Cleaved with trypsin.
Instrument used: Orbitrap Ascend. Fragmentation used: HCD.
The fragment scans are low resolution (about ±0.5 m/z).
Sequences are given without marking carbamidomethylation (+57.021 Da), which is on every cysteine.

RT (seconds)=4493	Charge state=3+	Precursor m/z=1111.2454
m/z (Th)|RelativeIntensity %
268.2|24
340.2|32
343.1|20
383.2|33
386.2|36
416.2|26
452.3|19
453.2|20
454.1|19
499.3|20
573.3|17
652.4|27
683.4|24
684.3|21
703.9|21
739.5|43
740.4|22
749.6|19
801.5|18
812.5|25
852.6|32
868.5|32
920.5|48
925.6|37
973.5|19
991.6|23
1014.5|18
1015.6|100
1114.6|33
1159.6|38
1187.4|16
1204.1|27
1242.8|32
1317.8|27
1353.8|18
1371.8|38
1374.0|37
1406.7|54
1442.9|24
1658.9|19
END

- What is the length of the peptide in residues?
  Residue count: 34.

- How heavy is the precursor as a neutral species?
  Taking the proton mass 1.00728 off the m/z and then multiplying by 3 gives 3330.714 Da.

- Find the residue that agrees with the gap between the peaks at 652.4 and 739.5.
  The match is serine (S): gap 87.1, residue mass 87.0.

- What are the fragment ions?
  y2 +LK(+8.01) = 268.2 | y4 +AL = 452.3 | y6 +SL = 652.4 | y7 +S = 739.5 | y8 +I = 852.6 | y9 +Y = 1015.6 | y10 +V = 1114.6 | y11 +Q = 1242.8 | y12 +E = 1371.8 | y13 +A = 1442.9 | y15 +DT = 1658.9 | y23++ = 1204.1 | b5 = 416.2 | b8 +PGL = 683.4 | b10 +GQ = 868.5 | b11 +G = 925.6 | b16 = 1406.7 | b16++ = 703.9 | y12-H2O = 1353.8

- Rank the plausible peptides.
  LGGGMPGLGQGPPTDAPAVDTAEQVYISSLALLK(+8.01) - very strong

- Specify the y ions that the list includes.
  y2, y4, y6, y7, y8, y9, y10, y11, y12, y13, y15 and y23.

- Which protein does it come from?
  26S proteasome non-ATPase regulatory subunit 14 (PSMD14, O00487), residues 7 to 40.